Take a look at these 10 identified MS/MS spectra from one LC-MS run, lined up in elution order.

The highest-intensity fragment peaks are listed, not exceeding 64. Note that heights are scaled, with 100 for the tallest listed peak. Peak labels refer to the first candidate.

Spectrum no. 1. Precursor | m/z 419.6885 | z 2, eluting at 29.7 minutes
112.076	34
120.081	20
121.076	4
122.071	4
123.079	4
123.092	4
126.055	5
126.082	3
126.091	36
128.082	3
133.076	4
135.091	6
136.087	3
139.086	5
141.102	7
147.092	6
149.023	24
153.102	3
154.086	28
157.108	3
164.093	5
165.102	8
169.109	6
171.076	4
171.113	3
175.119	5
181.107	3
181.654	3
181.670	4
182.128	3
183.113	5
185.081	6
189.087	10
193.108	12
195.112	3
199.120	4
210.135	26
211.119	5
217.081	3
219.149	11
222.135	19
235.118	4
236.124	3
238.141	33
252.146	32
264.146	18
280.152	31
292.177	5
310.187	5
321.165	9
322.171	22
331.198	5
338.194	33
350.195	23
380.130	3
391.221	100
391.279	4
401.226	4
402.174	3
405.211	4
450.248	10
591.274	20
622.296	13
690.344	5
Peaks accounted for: 120.081 F immonium, 622.296 y6, 189.087 a2, 450.248 y4, 175.119 y1, 217.081 b2, 157.108 y1-H2O
Leading candidate: SEGDAFGR, 0.90
Formula: C34H51N11O14; Theoretical neutral mass: 837.3617 Da; Share of listed intensity explained: 9%; From protein: Conserved protein (Rv2680, O86317); Residues whose order the peaks leave open: S1-E2, G3-D4, A5-G7

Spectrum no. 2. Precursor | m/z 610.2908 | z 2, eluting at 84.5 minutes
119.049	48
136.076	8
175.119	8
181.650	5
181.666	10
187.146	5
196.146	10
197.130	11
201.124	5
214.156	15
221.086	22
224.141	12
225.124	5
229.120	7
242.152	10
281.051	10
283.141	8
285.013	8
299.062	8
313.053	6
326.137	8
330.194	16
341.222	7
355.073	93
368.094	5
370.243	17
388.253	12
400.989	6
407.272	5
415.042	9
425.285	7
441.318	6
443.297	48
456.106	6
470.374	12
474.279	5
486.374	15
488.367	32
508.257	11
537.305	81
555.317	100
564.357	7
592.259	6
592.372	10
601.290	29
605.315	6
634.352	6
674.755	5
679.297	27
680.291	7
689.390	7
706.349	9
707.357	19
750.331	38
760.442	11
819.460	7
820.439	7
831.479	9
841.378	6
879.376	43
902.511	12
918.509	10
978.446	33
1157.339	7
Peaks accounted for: 879.376 y7, 750.331 y6, 978.446 y8, 601.290 prec-H2O^2+, 679.297 y5, 214.156 a2, 224.141 b2-H2O, 242.152 b2, 175.119 y1, 341.222 b3, 592.259 y4, 225.124 b2-NH3
Leading candidate: QLVEASEQC[Carbamidomethyl]R, 0.99
Formula: C48H82N16O19S; Theoretical neutral mass: 1218.5663 Da; Share of listed intensity explained: 22%; From protein: ESX-1 secretion system protein EccA1 (eccA1, P9WPH9); Residues whose order the peaks leave open: Q1-L2, E7-C9

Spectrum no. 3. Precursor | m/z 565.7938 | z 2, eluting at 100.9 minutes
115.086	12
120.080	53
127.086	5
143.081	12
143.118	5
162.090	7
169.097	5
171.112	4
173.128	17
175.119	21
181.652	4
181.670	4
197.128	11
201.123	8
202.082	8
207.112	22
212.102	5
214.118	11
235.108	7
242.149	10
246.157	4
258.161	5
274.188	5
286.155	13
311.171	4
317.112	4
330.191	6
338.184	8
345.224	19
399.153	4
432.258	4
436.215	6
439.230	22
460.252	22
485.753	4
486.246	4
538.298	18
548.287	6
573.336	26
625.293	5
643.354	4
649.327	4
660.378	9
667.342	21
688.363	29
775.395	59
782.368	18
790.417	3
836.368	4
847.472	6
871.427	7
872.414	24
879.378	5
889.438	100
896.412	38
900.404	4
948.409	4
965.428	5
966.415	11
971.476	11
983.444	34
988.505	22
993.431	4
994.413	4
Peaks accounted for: 889.438 y8, 775.395 y7, 688.363 y6, 573.336 y5, 872.414 y8-NH3, 460.252 y4, 988.505 y9, 175.119 y1, 345.224 y3, 143.081 b2, 115.086 a2, 214.118 int VN, 971.476 y9-NH3, 242.149 b3, 202.082 int NS, 338.184 b4-H2O, 871.427 y8-H2O, 436.215 y8-H2O^2+, 274.188 y2, 143.118 int AV-CO, 485.753 y9-H2O^2+, 171.112 int AV, 486.246 y9-NH3^2+
Leading candidate: AAVNSDIDAVR, 0.99
Formula: C46H79N15O18; Theoretical neutral mass: 1129.5728 Da; Share of listed intensity explained: 51%; From protein: F420H(2)-dependent biliverdin reductase (Rv2074, P9WLL7); Residues whose order the peaks leave open: none
Probably co-isolated: FSNDEVTYR, charge 2, m/z 565.76; its peaks: 235.108 b2, 439.230 y3, 538.298 y4, 667.342 y5, 782.368 y6, 896.412 y7, 983.444 y8

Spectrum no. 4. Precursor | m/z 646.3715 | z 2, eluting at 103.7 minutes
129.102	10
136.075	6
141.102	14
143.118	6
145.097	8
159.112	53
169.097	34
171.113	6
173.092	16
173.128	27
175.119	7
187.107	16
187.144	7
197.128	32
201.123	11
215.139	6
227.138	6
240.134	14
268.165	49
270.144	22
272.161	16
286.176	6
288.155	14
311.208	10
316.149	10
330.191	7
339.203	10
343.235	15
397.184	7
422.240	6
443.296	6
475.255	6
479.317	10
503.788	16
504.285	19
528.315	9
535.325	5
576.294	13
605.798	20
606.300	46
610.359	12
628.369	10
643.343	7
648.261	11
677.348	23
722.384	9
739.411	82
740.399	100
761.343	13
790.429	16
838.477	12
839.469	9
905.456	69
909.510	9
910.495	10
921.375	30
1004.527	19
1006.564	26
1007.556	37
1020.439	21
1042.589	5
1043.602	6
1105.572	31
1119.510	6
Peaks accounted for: 739.411 y7, 268.165 b3-H2O, 197.128 b2-H2O, 1006.564 y10, 270.144 int TAP, 504.285 y10^2+ isotope, 503.788 y10^2+, 343.235 y3, 240.134 int APA, 838.477 y8, 339.203 int APAV, 129.102 y1-H2O, 528.315 y5, 722.384 y7-NH3, 909.510 y9, 187.144 a2, 397.184 int PNGQ, 215.139 b2, 286.176 b3, 535.325 b6-H2O
Leading candidate: LTAPAVPNGQPVK, 0.99
Formula: C58H98N16O17; Theoretical neutral mass: 1290.7296 Da; Share of listed intensity explained: 31%; From protein: Uncharacterized protein Rv2083 (Rv2083, P9WLK3); Residues whose order the peaks leave open: L1-T2, P7-N8, G9-Q10, P11-K13
Probably co-isolated: SVTVDLTTEQAK, charge 2, m/z 646.34; its peaks: 187.107 b2, 288.155 b3, 475.255 y4, 677.348 y6, 790.429 y7, 905.456 y8, 1004.527 y9, 1105.572 y10

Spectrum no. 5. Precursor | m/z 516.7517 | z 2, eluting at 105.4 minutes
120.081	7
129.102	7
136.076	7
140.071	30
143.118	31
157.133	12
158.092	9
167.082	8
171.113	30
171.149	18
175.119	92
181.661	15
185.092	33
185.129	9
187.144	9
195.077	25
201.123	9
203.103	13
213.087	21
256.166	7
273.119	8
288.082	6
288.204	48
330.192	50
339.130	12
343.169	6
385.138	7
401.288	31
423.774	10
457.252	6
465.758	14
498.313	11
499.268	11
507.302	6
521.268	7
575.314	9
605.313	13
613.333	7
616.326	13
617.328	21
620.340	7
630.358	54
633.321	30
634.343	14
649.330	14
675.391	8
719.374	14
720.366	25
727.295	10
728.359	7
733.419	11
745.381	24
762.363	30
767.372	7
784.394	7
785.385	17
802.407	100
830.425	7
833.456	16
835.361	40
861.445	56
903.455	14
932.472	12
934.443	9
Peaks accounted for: 802.407 y7, 175.119 y1, 630.358 y5, 288.204 y2, 401.288 y3, 745.381 y6, 213.087 b2-H2O, 785.385 y7-NH3, 903.455 y8, 203.103 a2, 727.295 b7-H2O, 158.092 y1-NH3, 784.394 y7-H2O, 728.359 y6-NH3, 613.333 y5-NH3, 385.138 b4-H2O, 288.082 int GDD
Leading candidate: ETGDDNLLR, 0.99
Formula: C41H69N13O18; Theoretical neutral mass: 1031.4884 Da; Share of listed intensity explained: 38%; From protein: Probable chromosome-partitioning protein ParB (parB, P9WIJ9); Residues whose order the peaks leave open: D5-N6

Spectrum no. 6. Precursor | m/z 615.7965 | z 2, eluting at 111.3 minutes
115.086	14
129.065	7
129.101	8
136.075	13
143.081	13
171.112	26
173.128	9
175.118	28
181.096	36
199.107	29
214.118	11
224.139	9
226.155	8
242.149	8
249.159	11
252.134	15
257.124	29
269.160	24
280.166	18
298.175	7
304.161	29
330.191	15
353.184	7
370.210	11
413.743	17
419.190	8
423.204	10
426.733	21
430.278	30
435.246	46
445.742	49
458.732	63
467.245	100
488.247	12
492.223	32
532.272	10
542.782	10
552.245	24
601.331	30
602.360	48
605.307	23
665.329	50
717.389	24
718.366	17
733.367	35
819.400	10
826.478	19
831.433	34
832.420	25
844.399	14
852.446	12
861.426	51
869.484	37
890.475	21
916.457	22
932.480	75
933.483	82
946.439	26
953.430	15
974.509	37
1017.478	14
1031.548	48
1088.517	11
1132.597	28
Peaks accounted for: 304.161 y2, 175.118 y1, 946.439 y7, 1017.478 y8, 115.086 a2, 143.081 b2, 1088.517 y9, 214.118 b3, 532.272 y4, 419.190 y3
Leading candidate: AAAANNWIDER, 0.90
Formula: C52H79N17O18; Theoretical neutral mass: 1229.5789 Da; Share of listed intensity explained: 10%; From protein: Delta-aminolevulinic acid dehydratase (hemB, P9WMP5); Residues whose order the peaks leave open: N5-W7

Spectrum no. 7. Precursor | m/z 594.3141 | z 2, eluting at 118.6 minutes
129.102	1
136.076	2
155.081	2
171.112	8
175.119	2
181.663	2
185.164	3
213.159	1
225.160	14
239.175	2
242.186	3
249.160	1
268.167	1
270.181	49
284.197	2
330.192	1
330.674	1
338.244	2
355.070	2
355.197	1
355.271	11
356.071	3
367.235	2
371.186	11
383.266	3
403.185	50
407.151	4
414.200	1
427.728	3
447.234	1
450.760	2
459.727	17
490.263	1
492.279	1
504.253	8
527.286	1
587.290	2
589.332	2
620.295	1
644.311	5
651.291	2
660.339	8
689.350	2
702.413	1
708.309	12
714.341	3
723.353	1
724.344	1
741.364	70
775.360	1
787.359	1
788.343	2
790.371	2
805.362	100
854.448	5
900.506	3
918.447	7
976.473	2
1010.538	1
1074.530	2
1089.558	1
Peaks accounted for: 805.362 y8, 741.364 y8-CH4SO, 403.185 y8^2+, 270.181 b3, 459.727 y9^2+, 708.309 y7, 355.271 a4, 371.186 y8-CH4SO^2+, 171.112 b2, 504.253 y5, 918.447 y9, 854.448 y9-CH4SO, 644.311 y7-CH4SO, 383.266 b4, 185.164 int VL-CO, 427.728 y9-CH4SO^2+, 242.186 a3, 651.291 y6, 1074.530 y11, 175.119 y1, 788.343 y8-NH3, 367.235 int GVLP, 587.290 y6-CH4SO, 155.081 int PG, 787.359 y8-H2O, 268.167 int LPG, 213.159 int VL, 447.234 y4, 1010.538 y11-CH4SO
Leading candidate: LGVLPGM[Oxidation]GGSQR, 0.99
Formula: C49H86N16O16S; Theoretical neutral mass: 1186.6128 Da; Share of listed intensity explained: 84%; From protein: Probable enoyl-CoA hydratase EchA8 (echA8, P9WNN9); Residues whose order the peaks leave open: G9-Q11

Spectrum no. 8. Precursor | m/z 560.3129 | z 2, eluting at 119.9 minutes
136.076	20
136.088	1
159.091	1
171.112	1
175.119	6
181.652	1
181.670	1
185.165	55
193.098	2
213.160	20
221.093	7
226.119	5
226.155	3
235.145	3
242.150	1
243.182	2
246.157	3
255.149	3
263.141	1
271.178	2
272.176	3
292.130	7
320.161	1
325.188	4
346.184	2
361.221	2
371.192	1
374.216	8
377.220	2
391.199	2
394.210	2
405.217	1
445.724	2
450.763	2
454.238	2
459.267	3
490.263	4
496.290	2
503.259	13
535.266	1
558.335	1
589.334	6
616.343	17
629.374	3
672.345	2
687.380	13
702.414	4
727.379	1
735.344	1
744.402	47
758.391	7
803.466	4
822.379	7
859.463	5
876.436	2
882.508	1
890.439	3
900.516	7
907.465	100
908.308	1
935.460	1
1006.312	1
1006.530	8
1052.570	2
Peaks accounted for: 907.465 y8, 185.165 a2, 744.402 y7, 136.076 Y immonium, 213.160 b2, 616.343 y5, 503.259 y4, 687.380 y6, 1006.530 y9, 374.216 y3, 221.093 int YG, 292.130 int YGA, 175.119 y1, 890.439 y8-NH3, 235.145 int VY-CO, 246.157 y2, 454.238 y8^2+, 445.724 y8-NH3^2+, 391.199 int VYGA, 193.098 int YG-CO, 371.192 int LEQ, 242.150 int GAL, 727.379 y7-NH3, 320.161 int VYG, 263.141 int VY, 405.217 int YGAL
Leading candidate: IVYGALEQAR, 0.99
Formula: C50H82N14O15; Theoretical neutral mass: 1118.6084 Da; Share of listed intensity explained: 77%; From protein: Small ribosomal subunit protein uS7 (rpsG, P9WH29); Residues whose order the peaks leave open: none
Probably co-isolated: WLSAEAM[Oxidation]AAR, charge 2, m/z 561.27; its peaks: 535.266 y5, 735.344 y7, 822.379 y8, 935.460 y9

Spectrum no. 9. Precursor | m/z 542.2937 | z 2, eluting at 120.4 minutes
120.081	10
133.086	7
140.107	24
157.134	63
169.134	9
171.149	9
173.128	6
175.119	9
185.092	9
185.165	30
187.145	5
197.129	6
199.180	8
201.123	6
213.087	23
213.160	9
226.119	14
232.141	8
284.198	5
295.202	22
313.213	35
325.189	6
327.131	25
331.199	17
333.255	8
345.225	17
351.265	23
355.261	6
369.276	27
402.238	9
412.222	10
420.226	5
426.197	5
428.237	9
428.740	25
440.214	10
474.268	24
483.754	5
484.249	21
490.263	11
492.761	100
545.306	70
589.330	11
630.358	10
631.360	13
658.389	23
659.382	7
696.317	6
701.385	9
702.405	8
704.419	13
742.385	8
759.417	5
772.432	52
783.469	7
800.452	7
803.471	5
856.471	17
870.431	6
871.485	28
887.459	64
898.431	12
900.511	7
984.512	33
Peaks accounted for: 492.761 y9^2+, 545.306 y5, 887.459 y8, 772.432 y7, 984.512 y9, 327.131 int PDN, 474.268 y4, 213.087 int PD, 658.389 y6, 484.249 y9-NH3^2+, 345.225 y3, 440.214 int PDNL, 185.092 int PD-CO, 175.119 y1, 169.134 a2, 232.141 y2, 870.431 y8-NH3, 197.129 b2, 483.754 y9-H2O^2+, 426.197 b4
Leading candidate: VPDNLAELGR, 0.99
Formula: C46H78N14O16; Theoretical neutral mass: 1082.5720 Da; Share of listed intensity explained: 47%; From protein: Isocitrate dehydrogenase [NADP] 2 (icd-2, O53611); Residues whose order the peaks leave open: none

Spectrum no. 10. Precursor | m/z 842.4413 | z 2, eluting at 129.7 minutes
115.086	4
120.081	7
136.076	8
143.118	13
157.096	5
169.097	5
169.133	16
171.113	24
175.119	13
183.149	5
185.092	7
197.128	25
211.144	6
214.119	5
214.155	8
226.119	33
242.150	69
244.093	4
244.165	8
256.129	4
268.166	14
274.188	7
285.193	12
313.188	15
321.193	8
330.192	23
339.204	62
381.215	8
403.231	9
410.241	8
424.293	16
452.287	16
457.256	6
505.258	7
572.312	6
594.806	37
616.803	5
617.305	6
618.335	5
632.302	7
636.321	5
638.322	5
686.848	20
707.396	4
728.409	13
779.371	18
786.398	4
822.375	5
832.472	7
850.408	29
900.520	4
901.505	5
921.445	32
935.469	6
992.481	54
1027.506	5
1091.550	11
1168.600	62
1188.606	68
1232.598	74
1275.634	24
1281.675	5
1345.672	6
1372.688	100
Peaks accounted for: 1232.598 y12, 339.204 b3, 1168.600 y12-CH4SO, 452.287 b4, 424.293 a4, 175.119 y1, 321.193 b3-H2O, 211.144 b2, 935.469 y9, 617.305 y12^2+ isotope, 572.312 y6-CH4SO, 1345.672 y13, 1281.675 y13-CH4SO, 183.149 a2, 822.375 y8, 616.803 y12^2+, 636.321 y6
Leading candidate: LPQIPAELADAM[Oxidation]ATAR, 0.90
Formula: C72H122N20O24S; Theoretical neutral mass: 1682.8662 Da; Share of listed intensity explained: 28%; From protein: Probable transcriptional regulatory protein (Probably TetR-family) (Rv3295, P96900); Residues whose order the peaks leave open: L1-P2, P5-E7, A9-D10, A11-A15
Probably co-isolated: VAAAPSPVAAAFNDEVR, charge 2, m/z 842.94; its peaks: 171.113 b2, 242.150 b3, 274.188 y2, 313.188 b4, 403.231 y3, 410.241 b5, 632.302 y5, 779.371 y6, 850.408 y7, 921.445 y8, 992.481 y9, 1091.550 y10, 1188.606 y11, 1275.634 y12, 1372.688 y13

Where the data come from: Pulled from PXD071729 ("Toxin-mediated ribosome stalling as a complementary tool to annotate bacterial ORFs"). The sample under study is from Mycobacterium tuberculosis H37Rv. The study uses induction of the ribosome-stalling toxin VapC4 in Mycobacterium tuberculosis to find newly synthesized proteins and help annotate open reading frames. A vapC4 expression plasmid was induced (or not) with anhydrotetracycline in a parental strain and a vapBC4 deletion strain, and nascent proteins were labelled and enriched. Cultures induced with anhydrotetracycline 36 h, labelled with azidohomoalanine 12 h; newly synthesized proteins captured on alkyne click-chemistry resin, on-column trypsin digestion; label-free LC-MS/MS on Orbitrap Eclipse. Peptides were produced with trypsin as the protease. Recorded on Orbitrap Eclipse.